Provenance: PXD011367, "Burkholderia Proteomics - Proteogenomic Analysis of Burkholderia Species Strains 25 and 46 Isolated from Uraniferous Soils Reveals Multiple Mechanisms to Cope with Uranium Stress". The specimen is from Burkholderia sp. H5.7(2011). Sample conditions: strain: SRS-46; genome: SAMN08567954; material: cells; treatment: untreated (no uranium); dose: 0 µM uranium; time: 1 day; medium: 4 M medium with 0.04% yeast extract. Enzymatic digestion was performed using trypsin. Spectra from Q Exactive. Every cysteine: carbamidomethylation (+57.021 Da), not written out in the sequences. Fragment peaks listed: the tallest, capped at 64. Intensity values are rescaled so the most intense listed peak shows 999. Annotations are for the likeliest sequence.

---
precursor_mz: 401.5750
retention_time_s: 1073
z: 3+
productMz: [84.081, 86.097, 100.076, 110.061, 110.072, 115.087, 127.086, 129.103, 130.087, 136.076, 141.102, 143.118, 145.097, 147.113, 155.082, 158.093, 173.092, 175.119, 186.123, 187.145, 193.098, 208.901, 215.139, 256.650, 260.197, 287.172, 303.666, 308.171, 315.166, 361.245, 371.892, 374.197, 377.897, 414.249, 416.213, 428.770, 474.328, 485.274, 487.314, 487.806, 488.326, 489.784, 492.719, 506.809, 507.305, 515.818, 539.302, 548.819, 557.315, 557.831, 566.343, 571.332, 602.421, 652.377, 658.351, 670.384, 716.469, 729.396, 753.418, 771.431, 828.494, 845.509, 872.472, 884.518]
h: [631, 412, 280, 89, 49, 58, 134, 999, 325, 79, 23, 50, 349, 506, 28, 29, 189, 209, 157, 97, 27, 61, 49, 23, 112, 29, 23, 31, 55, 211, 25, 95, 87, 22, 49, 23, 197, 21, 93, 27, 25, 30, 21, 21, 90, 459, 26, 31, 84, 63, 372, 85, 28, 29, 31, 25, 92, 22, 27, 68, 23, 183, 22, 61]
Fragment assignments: 84.081 imm. K-NH3, 86.097 imm. L/I, 129.103 y1-H2O, 130.087 y1-NH3, 145.097 a2, 147.113 y1, 155.082 b2-H2O, 173.092 b2, 186.123 int GK, 187.145 int IT-CO, 215.139 int IT, 260.197 y2, 287.172 int TGK, 315.166 int GKE, 361.245 y3, 377.897 y10^3, 414.249 y7-H2O^2, 416.213 int TGKE, 474.328 y4, 485.274 int ENKI, 506.809 y9-H2O^2, 507.305 y9-NH3^2, 515.818 y9^2, 557.831 y10-NH3^2, 566.343 y10^2, 602.421 y5, 716.469 y6, 729.396 b7, 828.494 y7-NH3, 845.509 y7
Putative peptide: ATGKENKITIK
Confidence: 0.99
Formula: C52H95N15O17 | Theoretical neutral mass: 1201.7030 Da | Precursor mass error: +0.1 ppm | Explained intensity: 75%